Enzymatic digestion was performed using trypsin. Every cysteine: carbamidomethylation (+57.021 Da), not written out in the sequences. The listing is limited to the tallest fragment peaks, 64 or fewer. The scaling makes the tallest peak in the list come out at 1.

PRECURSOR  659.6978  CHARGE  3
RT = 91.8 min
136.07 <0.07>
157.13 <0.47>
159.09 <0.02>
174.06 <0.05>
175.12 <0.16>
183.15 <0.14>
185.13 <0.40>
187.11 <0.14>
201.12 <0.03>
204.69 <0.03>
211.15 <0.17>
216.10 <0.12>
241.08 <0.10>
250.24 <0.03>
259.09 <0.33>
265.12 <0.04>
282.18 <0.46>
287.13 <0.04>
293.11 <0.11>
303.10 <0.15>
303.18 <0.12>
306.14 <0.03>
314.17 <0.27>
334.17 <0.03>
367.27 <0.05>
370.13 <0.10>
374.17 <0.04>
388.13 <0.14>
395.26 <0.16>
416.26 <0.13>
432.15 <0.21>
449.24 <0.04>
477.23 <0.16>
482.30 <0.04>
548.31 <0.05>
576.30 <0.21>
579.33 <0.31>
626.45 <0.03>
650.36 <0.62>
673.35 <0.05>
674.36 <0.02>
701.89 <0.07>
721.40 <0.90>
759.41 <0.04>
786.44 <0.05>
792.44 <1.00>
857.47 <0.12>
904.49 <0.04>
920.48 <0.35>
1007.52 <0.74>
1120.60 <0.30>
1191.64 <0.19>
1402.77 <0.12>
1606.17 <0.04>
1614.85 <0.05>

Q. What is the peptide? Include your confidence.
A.
1. ALEYVPLAISQAAAYIQR: confident

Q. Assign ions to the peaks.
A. y1 175.12; y2 303.18; y3 416.26; y4 579.33; y5 650.36; y6 721.40; y7 792.44; y9 1007.52; y10 1120.60; b2 185.13; b3 314.17; b4 477.23; b5 576.30; b6 673.35; b7 786.44; b8 857.47; a2 157.13; a5 548.31; int PL-CO 183.15; int IS 201.12; int PL 211.15; int SQ 216.10; int EY-CO 265.12; int PLA 282.18; int SQA 287.13; int EY 293.11; int PLAI 395.26; int PLAIS 482.30; imm Y 136.07

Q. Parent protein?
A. Kinesin light chain (SMACR_06355, A0A8S8ZHW1), residues 592 to 609.

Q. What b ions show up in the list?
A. b2, b3, b4, b5, b6, b7 and b8.

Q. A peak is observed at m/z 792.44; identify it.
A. At m/z 792.44 the ion is y7, which denotes the last 7 residues (AAAYIQR), charge 1+.

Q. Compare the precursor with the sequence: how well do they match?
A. Using the theoretical m/z of 659.6983, one obtains an error of -0.8 ppm.